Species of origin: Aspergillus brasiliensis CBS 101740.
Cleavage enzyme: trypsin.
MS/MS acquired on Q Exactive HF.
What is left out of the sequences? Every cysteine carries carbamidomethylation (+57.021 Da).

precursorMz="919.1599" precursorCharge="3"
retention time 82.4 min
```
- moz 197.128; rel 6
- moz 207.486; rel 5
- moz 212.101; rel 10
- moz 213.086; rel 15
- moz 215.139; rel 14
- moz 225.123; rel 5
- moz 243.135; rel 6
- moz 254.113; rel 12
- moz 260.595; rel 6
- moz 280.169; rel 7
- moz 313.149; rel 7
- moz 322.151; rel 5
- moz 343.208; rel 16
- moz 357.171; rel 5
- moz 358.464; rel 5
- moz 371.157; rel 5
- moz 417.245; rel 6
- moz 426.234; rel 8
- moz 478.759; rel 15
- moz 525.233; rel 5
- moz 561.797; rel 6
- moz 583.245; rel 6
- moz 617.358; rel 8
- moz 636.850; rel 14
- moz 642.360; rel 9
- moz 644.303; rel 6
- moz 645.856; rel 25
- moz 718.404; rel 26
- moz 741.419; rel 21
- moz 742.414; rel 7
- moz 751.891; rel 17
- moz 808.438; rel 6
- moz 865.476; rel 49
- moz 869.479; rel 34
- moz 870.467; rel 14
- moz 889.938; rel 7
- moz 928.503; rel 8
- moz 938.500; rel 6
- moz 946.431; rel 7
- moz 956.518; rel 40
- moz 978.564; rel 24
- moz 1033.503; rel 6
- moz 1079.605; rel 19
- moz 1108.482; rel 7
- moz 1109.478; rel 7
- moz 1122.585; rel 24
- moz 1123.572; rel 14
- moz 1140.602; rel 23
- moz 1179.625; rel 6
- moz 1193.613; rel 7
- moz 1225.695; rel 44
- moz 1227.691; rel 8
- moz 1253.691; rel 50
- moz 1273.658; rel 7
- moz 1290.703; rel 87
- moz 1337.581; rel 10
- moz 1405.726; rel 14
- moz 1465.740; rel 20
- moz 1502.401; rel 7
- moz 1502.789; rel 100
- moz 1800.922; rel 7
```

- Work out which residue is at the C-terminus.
  Arginine, symbol R.

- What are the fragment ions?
  m/z 1502.789: y13
m/z 1290.703: y11
m/z 1253.691: b12
m/z 865.476: y7
m/z 1225.695: a12
m/z 956.518: b9
m/z 869.479: b8
m/z 718.404: y6
m/z 645.856: y11 2+
m/z 978.564: y8
m/z 1122.585: b11-H2O
m/z 1140.602: b11
m/z 741.419: b7
m/z 1465.740: b14
m/z 1079.605: y9
m/z 751.891: y13 2+
m/z 343.208: b3
m/z 213.086: int(PD)
m/z 478.759: b9 2+
m/z 1123.572: b11-NH3
m/z 215.139: int(TL)
m/z 636.850: y11-H2O 2+
m/z 1405.726: y12
m/z 212.101: int(PN)
m/z 642.360: b6
m/z 617.358: y5
m/z 426.234: b8-H2O 2+
m/z 313.149: int(QSP)
m/z 1273.658: y11-NH3
m/z 938.500: b9-H2O
m/z 243.135: int(LE)
m/z 197.128: int(TL-H2O)
m/z 808.438: y14 2+
m/z 417.245: y3
m/z 561.797: b11-H2O 2+
m/z 525.233: int(PDPNT)
m/z 225.123: int(LE-H2O)

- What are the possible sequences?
  SVRPTTVQSPSLPDPNTLFTSLLER 99%